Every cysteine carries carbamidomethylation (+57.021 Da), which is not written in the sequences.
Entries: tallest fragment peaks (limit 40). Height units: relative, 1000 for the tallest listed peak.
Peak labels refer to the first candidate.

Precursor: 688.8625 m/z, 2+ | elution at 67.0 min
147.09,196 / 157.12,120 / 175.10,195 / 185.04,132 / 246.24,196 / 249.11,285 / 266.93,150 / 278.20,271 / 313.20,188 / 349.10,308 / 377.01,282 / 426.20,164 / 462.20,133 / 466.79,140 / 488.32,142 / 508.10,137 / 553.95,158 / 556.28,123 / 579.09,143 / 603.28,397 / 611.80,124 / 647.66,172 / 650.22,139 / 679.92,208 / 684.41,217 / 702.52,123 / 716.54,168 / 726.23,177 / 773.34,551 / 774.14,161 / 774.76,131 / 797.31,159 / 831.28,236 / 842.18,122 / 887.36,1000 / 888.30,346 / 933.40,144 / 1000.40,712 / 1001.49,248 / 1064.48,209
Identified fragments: 175.10 [y1 +R] | 246.24 [y2 +A] | 603.28 [y5 +EEV] | 716.54 [y6 +I] | 773.34 [y7 +G] | 887.36 [y8 +N] | 1000.40 [y9 +L] | 157.12 [b2 +VG] | 377.01 [b4 +GY] | 349.10 [a4] | 462.20 [a5] | 679.92 [p-H2O^2] | 774.14 [y7+i] | 888.30 [y8+i] | 1001.49 [y9+i]
Peptide candidates: {"VGGYLNGIEEVAR": "99%"}
PTMs: none
Molecular formula: C60H97N17O20
Intensity explained: 55%
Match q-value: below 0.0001
Protein match: Sugar-binding domain protein (HMPREF0389_00037, D6GR33)
Position in protein: 75-87
Taxon: Filifactor alocis
Observed mass: 1375.710 Da
Residues the ladder does not order: V1-G2, G3-Y4, E9-V11

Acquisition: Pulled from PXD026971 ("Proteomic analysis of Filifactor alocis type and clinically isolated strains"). Species of origin: Filifactor alocis. The enzyme used for digestion was trypsin. The measurements used Orbitrap Fusion as the mass spectrometer and HCD for fragmentation. Expect fragment mass errors of up to 0.5 m/z.